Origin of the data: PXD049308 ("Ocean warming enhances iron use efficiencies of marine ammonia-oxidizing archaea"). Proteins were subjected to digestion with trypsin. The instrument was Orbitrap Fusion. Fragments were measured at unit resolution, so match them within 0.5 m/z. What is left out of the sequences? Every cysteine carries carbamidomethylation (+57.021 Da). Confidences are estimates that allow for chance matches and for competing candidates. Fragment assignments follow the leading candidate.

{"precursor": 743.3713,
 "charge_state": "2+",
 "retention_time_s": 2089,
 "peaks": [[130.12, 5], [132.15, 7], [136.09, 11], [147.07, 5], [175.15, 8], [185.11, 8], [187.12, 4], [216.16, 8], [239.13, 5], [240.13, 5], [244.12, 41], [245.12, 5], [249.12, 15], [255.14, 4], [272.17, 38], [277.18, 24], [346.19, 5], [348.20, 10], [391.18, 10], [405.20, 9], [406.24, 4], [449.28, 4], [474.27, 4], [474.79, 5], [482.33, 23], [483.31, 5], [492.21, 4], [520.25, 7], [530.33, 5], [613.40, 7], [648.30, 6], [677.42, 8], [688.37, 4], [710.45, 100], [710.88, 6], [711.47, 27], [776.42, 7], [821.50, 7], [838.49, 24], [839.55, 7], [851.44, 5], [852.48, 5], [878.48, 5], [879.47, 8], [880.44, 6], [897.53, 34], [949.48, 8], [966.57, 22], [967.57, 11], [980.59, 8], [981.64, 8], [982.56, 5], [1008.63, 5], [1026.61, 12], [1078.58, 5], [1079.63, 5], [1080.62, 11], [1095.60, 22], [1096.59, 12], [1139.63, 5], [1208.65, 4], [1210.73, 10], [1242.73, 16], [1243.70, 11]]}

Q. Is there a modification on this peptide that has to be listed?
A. None to report.

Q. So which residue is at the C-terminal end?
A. Arginine, written R.

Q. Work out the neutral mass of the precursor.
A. The calculation (m/z − 1.00728) × 2 returns 1484.728 Da.

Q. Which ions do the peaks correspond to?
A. y(1) 175.15, y(2) 272.17, y(4) 482.33, y(5) 613.40, y(6) 710.45, y(7) 838.49, y(8) 966.57, y(9) 1095.60, y(10) 1242.73, b(2) 244.12, b(3) 391.18, b(4) 520.25, b(5) 648.30, b(6) 776.42, y(2)-17 255.14, y(7)-17 821.50, y(8)-17 949.48, y(9)-17 1078.58, a(2) 216.16, a(4) 492.21, y(4) isotope 483.31, y(7) isotope 839.55, y(8) isotope 967.57, y(9) isotope 1096.59, y(10) isotope 1243.70

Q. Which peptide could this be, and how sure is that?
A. GWFEQQPMPIPR, probability 0.99

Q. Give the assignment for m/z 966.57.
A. m/z 966.57 is labelled y(8), which refers to the last 8 residues (QQPMPIPR), charge 1+.

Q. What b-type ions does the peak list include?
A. b2, b3, b4, b5 and b6.

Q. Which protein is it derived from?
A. Kelch repeat protein (Nmar_1666, A9A1P7), residues 261 to 272.

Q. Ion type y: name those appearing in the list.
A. y1, y2, y4, y5, y6, y7, y8, y9 and y10.